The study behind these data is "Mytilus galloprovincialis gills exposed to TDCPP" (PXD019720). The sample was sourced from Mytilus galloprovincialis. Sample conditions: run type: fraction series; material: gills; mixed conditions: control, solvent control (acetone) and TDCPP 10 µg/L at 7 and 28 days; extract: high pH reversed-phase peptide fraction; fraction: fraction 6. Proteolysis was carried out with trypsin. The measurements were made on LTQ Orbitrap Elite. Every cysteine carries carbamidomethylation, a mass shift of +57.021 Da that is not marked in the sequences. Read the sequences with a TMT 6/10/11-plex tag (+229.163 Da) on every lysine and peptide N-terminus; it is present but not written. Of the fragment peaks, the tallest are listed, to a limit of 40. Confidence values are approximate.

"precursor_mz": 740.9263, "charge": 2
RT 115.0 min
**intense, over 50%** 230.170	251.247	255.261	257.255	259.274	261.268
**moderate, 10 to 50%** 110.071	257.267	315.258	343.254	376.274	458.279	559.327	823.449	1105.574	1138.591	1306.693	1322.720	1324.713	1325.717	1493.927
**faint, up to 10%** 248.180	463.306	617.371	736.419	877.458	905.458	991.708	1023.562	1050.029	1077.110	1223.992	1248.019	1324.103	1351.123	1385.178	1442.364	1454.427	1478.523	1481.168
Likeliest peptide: IDTVSCLSK
Assignment confidence: firm, 99%
Alternative assignments: nothing close
Mods: only the fixed ones | Elemental formula: C58[13C]8H115N13[15N]2O20S | Precursor mass error: +0.5 ppm | Intensity explained: 26% | Bond coverage: 8 of 8 | Observed mass: 1479.838 Da | Stretches of unproven order: none
Fragment assignments: 376.27 = y1 | 463.31 = y2 | 736.42 = y4 | 823.45 = y5 | 1023.56 = y7 | 1138.59 = y8 | 343.25 = b1 | 458.28 = b2 | 559.33 = b3 | 905.46 = b6 | 1105.57 = b8 | 315.26 = a1 | 877.46 = a6 | 230.17 = whole tag